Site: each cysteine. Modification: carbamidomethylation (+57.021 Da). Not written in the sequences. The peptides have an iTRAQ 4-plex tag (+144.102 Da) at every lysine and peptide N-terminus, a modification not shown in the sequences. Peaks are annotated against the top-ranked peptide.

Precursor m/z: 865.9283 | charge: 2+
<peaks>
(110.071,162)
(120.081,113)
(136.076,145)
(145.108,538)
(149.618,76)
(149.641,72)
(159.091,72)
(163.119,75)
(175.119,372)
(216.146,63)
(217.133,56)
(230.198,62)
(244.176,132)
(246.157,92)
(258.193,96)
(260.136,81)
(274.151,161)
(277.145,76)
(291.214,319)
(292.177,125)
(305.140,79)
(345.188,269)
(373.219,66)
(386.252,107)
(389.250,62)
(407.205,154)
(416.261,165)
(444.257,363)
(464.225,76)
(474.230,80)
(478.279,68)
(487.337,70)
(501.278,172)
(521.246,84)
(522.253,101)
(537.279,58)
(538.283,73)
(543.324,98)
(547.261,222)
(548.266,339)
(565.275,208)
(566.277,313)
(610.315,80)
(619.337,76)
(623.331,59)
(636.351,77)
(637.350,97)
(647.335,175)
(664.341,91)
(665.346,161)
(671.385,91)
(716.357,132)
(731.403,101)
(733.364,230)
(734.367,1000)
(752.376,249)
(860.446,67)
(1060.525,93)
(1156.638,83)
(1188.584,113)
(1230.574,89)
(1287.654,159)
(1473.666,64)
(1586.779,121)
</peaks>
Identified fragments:
175.119 y1+
623.331 y4+
752.376 y5+
1230.574 y9+
1473.666 y12+
258.193 b1+
386.252 b3+
501.278 b4+
664.341 b5+
734.367 y5-H2O+
230.198 a1+
636.351 a5+
136.076 Imm-Y
159.091 Imm-W
145.108 cleaved tag
Putative IDs:
1. IAGDYVSEEVWYR (0.99)
Calculated monoisotopic mass: 1729.8433 Da | Precursor error: -0.7 ppm | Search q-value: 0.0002

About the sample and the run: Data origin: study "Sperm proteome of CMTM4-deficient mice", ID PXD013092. The sample derives from Mus musculus. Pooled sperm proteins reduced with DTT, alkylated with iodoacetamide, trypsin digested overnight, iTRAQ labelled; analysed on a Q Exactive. Conditions of this sample: material: sperm; itraq mix: Cmtm4 knockout and wild type. Enzyme: trypsin. Spectrometer: Q Exactive.